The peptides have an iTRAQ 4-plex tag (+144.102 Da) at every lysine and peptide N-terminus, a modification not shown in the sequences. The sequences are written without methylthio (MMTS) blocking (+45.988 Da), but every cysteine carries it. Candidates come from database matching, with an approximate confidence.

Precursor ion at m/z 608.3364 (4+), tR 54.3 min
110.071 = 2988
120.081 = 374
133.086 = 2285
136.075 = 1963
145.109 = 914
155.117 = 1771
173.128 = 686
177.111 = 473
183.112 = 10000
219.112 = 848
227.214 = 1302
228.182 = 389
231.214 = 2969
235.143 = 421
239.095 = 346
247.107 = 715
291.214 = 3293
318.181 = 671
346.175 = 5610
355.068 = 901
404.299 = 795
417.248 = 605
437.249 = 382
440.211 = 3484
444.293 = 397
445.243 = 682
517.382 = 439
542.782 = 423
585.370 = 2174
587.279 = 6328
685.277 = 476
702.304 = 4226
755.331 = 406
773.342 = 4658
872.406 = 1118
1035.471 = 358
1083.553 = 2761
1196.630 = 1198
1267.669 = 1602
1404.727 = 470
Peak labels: 110.071: immonium H, 145.109: cleaved tag, 585.370: y5, 1083.553: b8, 1196.630: b9, 1267.669: b10, 1404.727: b11
Likeliest peptide: ELVDRNPDLAHVLNDPSILR - probable
Modified residues: only the fixed ones
Calculated mass: 2429.3149 Da
Precursor error: +0.7 ppm
Explained intensity: 17%
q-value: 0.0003
Order taken from the database: E1-D8, V12-D15, P16-R20

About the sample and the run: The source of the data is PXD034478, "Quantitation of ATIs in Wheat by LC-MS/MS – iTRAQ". The study covers Triticum aestivum and Triticum turgidum subsp. durum. Sample conditions: material: wholemeal flour (grain); extract: total extractable protein (50% 1-propanol, Tris-HCl, DTT), tryptic peptides; itraq mix: control cultivar (114, 116) and ATI-silenced line (115, 117). Digestion protease: trypsin. Measured on Q Exactive HF.